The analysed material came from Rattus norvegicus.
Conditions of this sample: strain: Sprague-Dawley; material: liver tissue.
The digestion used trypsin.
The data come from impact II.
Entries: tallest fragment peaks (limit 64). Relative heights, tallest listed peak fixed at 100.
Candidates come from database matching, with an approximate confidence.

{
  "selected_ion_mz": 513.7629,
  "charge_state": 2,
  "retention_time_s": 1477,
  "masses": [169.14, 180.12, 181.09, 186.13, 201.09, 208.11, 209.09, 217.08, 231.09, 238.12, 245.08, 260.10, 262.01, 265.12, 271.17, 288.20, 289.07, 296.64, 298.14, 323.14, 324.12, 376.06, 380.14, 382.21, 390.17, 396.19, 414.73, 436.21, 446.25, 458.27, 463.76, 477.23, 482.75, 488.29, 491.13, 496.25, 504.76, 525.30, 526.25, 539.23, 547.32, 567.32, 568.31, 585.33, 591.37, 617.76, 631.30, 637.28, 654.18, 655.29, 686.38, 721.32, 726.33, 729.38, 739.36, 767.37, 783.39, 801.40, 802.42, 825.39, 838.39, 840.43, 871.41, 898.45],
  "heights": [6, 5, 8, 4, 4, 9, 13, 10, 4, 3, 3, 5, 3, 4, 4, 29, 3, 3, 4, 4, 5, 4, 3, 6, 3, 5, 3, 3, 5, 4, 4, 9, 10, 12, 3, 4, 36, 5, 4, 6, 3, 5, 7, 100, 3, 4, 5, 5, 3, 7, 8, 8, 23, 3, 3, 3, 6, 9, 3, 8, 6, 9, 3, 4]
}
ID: QPDTPAELR
Confidence: 99%
PTMs: none | Molecular formula: C43H71N13O16 | Monoisotopic mass: 1025.5142 Da | Error: -2.8 ppm | From protein: Maleylacetoacetate isomerase (Gstz1, P57113) | Taxon: Rattus norvegicus | Observed mass: 1025.511 Da | Residues whose order the peaks leave open: A6-E7, L8-R9
Fragment assignments:
208.11  b2-H2O
209.09  b2-NH3
271.17  y2-NH3
288.20  y2
298.14  int. PAE
323.14  b3-H2O
324.12  b3-NH3
488.29  y4
504.76  p-H2O++
567.32  y5-H2O
568.31  y5-NH3
585.33  y5
686.38  y6
721.32  b7-H2O
783.39  y7-H2O
801.40  y7
898.45  y8